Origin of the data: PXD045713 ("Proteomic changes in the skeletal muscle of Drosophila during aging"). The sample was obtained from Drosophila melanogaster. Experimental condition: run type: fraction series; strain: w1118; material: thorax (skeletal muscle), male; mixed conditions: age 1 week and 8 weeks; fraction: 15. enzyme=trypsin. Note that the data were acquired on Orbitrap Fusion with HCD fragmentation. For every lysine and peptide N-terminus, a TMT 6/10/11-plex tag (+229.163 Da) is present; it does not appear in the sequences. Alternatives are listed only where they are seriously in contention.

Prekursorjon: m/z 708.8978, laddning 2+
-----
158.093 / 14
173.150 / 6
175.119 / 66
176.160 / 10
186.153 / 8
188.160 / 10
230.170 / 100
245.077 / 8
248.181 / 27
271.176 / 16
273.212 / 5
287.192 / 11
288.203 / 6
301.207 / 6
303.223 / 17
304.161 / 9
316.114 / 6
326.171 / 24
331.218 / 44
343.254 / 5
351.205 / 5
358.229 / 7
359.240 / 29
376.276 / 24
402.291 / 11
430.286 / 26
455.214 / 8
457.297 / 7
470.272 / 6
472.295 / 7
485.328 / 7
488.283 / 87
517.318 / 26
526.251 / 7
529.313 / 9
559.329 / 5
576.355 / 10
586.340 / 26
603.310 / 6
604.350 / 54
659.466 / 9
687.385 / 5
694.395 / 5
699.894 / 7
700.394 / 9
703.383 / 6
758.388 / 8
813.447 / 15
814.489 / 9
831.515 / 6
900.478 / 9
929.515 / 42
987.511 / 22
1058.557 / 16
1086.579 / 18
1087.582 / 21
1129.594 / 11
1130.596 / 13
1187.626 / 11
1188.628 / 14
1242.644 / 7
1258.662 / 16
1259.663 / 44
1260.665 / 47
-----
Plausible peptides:
#1 TVSSPLDEALR: 99%
Chemical formula: C58[13C]4H106N15[15N]O21; Calculated monoisotopic mass: 1415.7823 Da; Observed mass: 1415.781 Da; Residues whose order the peaks leave open: P5-L6
Assigned peaks:
158.093 → y1-NH3
175.119 → y1
230.170 → cleaved tag
245.077 → internal-DE
271.176 → y2-NH3
288.203 → y2
303.223 → a1
316.114 → internal-DEA
326.171 → internal-PLD
331.218 → b1
359.240 → y3
402.291 → a2
430.286 → b2
455.214 → internal-PLDE
470.272 → y4-H2O
488.283 → y4
517.318 → b3
526.251 → internal-PLDEA
576.355 → a4
586.340 → b4-H2O
603.310 → y5
604.350 → b4
699.894 → prec-H2O++
700.394 → prec-H2O++ M+1
813.447 → y7
814.489 → b6
900.478 → y8
929.515 → b7
987.511 → y9
1058.557 → b8
1086.579 → y10
1087.582 → y10 M+1
1129.594 → b9
1130.596 → b9 M+1